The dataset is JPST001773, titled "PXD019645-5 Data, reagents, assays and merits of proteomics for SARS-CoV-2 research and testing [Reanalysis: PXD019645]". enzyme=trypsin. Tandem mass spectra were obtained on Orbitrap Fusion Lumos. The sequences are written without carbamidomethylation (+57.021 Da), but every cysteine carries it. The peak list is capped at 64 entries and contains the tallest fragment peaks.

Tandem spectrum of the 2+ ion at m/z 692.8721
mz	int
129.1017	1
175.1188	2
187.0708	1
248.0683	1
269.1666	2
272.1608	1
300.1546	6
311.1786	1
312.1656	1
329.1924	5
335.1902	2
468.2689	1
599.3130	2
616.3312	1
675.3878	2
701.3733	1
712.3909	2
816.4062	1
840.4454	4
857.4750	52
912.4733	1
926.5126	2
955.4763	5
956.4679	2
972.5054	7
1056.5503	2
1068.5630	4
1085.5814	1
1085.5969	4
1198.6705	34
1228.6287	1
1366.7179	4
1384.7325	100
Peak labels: precursor at 1384.7325, y8 at 857.4750, y11 at 1198.6705, y9 at 972.5054, b3 at 300.1546, y3 at 329.1924, y9-NH3 at 955.4763, y8-NH3 at 840.4454, y10-NH3 at 1068.5630, y1 at 175.1188, b10 at 1056.5503, y6-NH3 at 712.3909, a3 at 272.1608, y4-NH3 at 468.2689, y10 at 1085.5814, b2 at 187.0708, y3-NH3 at 312.1656, y5 at 616.3312
Proposed peptides:
1. ADILDGALMRPGR - 99%
Mods: none
Elemental formula: C58H101N19O18S
Error: +0.3 ppm